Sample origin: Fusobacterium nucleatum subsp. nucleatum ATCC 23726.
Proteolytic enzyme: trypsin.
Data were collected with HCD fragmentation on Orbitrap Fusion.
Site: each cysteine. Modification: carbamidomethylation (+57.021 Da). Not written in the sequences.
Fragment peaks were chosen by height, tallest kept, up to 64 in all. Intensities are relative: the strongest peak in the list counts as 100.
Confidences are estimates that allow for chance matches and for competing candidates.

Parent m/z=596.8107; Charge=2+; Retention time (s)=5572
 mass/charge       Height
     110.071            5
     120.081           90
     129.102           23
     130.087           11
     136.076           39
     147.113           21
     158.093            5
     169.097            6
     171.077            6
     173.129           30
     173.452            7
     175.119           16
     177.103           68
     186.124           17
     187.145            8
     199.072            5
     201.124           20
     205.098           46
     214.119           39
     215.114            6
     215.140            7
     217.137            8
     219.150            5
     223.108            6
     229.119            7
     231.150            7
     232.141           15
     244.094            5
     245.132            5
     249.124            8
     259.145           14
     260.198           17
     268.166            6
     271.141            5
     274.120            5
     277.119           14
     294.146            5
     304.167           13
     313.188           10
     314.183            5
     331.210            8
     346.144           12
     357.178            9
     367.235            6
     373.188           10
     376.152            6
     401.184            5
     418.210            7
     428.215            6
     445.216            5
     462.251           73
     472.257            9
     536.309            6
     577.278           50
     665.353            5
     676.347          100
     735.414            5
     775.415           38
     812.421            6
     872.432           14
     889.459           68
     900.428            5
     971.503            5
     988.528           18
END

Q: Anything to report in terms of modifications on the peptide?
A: No modification to report.

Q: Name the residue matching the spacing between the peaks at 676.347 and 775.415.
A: Spacing 99.068 -> valine (V), residue mass 99.068.

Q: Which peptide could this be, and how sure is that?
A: GFVNVVDMVGR
Confidence in the match: 0.99
Alternative assignments: nothing close

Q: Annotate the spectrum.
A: [(175.12, "y1"), (232.14, "y2"), (331.21, "y3"), (462.25, "y4"), (577.28, "y5"), (676.35, "y6"), (775.42, "y7"), (889.46, "y8"), (988.53, "y9"), (205.10, "b2"), (304.17, "b3"), (418.21, "b4"), (158.09, "y1-NH3"), (215.11, "y2-NH3"), (314.18, "y3-NH3"), (872.43, "y8-NH3"), (971.50, "y9-NH3"), (401.18, "b4-NH3"), (177.10, "a2"), (186.12, "int VN-CO"), (214.12, "int VN"), (313.19, "int VNV"), (346.14, "int VDM"), (428.22, "int NVVD"), (445.22, "int VVDM"), (120.08, "Imm-F")]

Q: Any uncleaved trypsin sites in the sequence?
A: Zero missed sites.